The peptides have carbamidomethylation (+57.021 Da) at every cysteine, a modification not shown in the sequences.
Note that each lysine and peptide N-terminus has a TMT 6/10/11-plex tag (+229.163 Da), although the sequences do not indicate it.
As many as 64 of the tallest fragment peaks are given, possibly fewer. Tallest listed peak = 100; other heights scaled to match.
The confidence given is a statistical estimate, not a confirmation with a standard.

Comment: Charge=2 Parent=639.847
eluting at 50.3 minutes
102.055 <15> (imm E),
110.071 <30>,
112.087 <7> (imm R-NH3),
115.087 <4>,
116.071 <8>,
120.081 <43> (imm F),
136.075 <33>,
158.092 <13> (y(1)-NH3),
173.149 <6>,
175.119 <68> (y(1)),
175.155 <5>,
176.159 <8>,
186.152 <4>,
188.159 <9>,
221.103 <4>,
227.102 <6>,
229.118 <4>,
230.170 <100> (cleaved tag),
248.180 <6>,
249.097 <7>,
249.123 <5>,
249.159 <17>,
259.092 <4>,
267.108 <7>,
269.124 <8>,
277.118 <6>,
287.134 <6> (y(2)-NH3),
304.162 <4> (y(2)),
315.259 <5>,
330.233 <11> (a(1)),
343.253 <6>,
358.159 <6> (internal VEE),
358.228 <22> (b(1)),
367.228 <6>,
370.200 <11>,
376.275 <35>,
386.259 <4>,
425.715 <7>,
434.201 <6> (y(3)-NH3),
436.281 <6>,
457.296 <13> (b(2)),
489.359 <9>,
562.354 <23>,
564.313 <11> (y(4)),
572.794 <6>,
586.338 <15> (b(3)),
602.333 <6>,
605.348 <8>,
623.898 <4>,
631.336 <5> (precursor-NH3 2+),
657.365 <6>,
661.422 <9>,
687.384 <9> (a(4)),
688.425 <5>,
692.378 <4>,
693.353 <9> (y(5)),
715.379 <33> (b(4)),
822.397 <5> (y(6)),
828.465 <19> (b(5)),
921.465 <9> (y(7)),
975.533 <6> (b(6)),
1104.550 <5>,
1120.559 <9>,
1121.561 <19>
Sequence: QVEELFER
Confidence: 99%
Modifications: only the fixed ones; Elemental formula: C54[13C]4H92N13[15N]O18; Theoretical neutral mass: 1277.6819 Da; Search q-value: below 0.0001; Species: Mus musculus; Residues the ladder does not order: none

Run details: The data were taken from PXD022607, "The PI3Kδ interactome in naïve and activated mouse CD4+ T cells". Source species: Mus musculus. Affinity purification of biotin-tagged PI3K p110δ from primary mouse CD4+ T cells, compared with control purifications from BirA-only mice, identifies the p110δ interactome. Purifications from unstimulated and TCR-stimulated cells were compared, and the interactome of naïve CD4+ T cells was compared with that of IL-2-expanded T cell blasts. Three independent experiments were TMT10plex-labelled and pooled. Peptides were produced with trypsin as the protease. Data were collected with HCD fragmentation on Q Exactive Plus.